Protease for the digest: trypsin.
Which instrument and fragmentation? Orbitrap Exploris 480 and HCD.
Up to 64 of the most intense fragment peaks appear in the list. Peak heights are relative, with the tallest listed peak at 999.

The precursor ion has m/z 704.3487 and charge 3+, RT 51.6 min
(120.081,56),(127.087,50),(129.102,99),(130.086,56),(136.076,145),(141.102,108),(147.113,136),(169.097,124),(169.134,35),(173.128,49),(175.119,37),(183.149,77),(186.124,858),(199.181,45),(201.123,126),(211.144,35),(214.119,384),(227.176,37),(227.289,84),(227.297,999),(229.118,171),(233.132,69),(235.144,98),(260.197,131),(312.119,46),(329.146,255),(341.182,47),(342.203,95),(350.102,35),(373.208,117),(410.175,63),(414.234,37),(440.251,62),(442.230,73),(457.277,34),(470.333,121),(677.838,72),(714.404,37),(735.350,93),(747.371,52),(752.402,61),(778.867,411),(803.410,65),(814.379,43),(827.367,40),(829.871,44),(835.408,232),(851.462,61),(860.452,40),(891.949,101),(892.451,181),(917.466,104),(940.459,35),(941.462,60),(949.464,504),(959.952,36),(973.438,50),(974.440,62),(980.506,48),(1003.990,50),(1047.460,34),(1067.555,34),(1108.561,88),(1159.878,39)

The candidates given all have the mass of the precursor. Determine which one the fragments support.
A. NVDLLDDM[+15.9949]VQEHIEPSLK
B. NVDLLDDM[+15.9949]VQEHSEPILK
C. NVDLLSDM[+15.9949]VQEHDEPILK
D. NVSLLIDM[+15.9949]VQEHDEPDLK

(C)

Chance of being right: 0.99
Annotation: 147.113 [y1], 260.197 [y2], 470.333 [y4], 714.404 [y6], 851.462 [y7], 980.506 [y8], 1108.561 [y9], 677.838 [y11^2], 735.350 [y12^2], 778.867 [y13^2], 835.408 [y14^2], 891.949 [y15^2], 949.464 [y16^2], 214.119 [b2], 329.146 [b3], 442.230 [b4], 129.102 [y1-18], 130.086 [y1-17], 803.410 [y14-64^2], 917.466 [y16-64^2], 940.459 [y16-18^2], 312.119 [b3-17], 186.124 [a2], 414.234 [a4], 173.128 [LS-28 internal], 183.149 [PI-28 internal], 199.181 [LL-28 internal], 201.123 [LS internal], 211.144 [PI internal], 227.176 [LL internal], 229.118 [DL internal], 342.203 [DLL internal], 350.102 [SDM[+15.9949] internal], 892.451 [y15^2 M+1]